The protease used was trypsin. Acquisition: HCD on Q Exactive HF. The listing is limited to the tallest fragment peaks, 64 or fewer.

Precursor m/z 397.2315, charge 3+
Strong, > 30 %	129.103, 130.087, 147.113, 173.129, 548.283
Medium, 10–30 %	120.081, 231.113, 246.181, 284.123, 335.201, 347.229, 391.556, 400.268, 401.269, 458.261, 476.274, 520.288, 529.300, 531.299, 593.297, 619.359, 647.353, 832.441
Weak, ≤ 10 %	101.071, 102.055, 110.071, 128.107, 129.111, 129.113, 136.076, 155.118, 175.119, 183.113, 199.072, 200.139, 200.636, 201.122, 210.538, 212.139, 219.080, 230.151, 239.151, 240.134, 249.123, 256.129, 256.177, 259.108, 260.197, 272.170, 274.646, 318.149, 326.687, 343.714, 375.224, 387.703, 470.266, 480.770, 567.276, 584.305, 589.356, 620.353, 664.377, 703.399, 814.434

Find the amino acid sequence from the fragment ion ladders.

Neutral precursor mass: 1188.673 Da, from m/z 397.2315 at charge 3+.

y ladder (C-terminus first), start = water + proton (19.018):
y1 147.113: +128.095 = K
y2 260.197: +113.084 = L/I
y3 347.229: +87.032 = S
y4 476.274: +129.045 = E
y5 589.356: +113.082 = L/I
y6 703.399: +114.043 = N
y7 832.441: +129.042 = E
MH+ minus the last y ion: 357.24 = residues left unassigned

These steps get as far as [gap 357.24]ENLESLK, leaving the gaps open. L stands for leucine or isoleucine, which have the same mass.

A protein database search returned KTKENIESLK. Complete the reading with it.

KTK weighs 357.238, for the gap of 357.24.
Its calculated mass is 1188.671 Da, and the precursor gives 1188.673.

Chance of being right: 0.99
Marked peaks:
147.113  y1
260.197  y2
347.229  y3
476.274  y4
589.356  y5
703.399  y6
832.441  y7
480.770  y8^2
531.299  y9^2
230.151  b2
129.103  y1-H2O
130.087  y1-NH3
458.261  y4-H2O
814.434  y7-H2O
212.139  b2-H2O
470.266  b4-NH3
584.305  b5-NH3
391.556  p-NH3^3
102.055  imm(E)